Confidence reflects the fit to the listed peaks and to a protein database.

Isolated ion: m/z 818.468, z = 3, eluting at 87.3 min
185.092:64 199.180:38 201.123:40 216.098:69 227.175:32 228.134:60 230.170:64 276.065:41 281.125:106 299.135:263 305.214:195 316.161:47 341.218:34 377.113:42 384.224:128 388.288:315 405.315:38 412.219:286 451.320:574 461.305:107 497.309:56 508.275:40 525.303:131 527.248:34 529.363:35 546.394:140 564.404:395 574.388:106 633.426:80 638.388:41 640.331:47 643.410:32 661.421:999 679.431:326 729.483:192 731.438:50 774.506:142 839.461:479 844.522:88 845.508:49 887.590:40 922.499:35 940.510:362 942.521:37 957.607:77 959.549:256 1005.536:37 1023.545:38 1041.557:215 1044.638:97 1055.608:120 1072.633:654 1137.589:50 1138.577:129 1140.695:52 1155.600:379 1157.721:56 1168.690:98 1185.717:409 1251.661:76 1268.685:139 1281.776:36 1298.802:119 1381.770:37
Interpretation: DLK[TMTpro]PSNLLLNTTC[Carbamidomethyl]DLK[TMTpro] (65%); alternatively DLK[TMTpro]PSNLLINTTC[Carbamidomethyl]DLK[TMTpro] (30%)
Precursor neutral mass: 2452.382 Da
What each peak is, assuming the first: 185.092 [internal PS], 199.180 [internal LL-CO], 201.123 [a2], 216.098 [internal NT], 227.175 [internal LL], 228.134 [internal NL], 276.065 [internal C[Carbamidomethyl]D], 281.125 [internal PSN-H2O], 299.135 [internal PSN], 305.214 [intact tag], 341.218 [internal NLL], 377.113 [internal TC[Carbamidomethyl]D], 412.219 [internal PSNL], 451.320 [y1], 525.303 [internal PSNLL], 546.394 [y2-H2O], 564.404 [y2], 633.426 [a3], 638.388 [internal PSNLLL], 643.410 [b3-H2O], 661.421 [b3], 679.431 [y3], 731.438 [internal K[TMTpro]PSN], 839.461 [y4], 845.508 [b5], 922.499 [y5-H2O], 940.510 [y5], 942.521 [b6-NH3], 959.549 [b6], 1023.545 [y6-H2O], 1041.557 [y6], 1044.638 [a7], 1055.608 [b7-NH3], 1072.633 [b7], 1137.589 [y7-H2O], 1138.577 [y7-NH3], 1155.600 [y7], 1157.721 [a8], 1168.690 [b8-NH3], 1185.717 [b8], 1251.661 [y8-NH3], 1268.685 [y8], 1281.776 [b9-NH3], 1298.802 [b9], 1381.770 [y9]

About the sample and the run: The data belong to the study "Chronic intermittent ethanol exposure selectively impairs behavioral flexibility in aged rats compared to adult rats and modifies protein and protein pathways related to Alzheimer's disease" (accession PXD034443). Taxonomy: Rattus norvegicus. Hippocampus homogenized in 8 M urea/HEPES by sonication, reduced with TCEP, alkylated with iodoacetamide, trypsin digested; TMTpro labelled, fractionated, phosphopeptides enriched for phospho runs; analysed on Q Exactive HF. Cleavage enzyme: trypsin. Instrument used: Q Exactive HF.